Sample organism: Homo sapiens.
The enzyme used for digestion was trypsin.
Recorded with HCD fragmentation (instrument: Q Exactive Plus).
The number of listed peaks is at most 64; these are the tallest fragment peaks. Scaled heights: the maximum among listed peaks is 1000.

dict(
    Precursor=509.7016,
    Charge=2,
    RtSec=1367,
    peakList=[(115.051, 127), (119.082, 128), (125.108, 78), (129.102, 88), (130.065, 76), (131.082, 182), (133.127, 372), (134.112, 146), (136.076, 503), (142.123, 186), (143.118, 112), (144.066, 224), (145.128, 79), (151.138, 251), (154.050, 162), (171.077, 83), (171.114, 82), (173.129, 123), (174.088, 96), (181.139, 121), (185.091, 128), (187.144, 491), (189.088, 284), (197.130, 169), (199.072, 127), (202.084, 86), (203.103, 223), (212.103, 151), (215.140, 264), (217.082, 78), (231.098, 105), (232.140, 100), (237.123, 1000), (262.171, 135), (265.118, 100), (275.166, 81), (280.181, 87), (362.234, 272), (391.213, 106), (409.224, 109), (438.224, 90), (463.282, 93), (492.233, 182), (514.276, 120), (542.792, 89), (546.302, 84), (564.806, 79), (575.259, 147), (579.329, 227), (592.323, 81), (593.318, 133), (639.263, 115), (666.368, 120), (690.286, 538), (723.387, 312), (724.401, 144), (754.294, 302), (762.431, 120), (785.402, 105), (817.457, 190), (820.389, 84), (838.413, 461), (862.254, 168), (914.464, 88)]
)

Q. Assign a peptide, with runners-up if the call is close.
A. TYDM[Oxidation]MEGR (0.90); else TYDMM[Oxidation]EGR (0.05)
The doubt is over which residue is modified.

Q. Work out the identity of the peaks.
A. y2 232.14, y4 492.23, y5 639.26, y6 754.29, b2 265.12, a2 237.12, immonium Y 136.08

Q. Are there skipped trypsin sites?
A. No missed cleavages.

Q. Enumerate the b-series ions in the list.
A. b2.

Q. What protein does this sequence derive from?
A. Nuclear receptor corepressor 2 (NCOR2, Q9Y618), residues 1310 to 1317.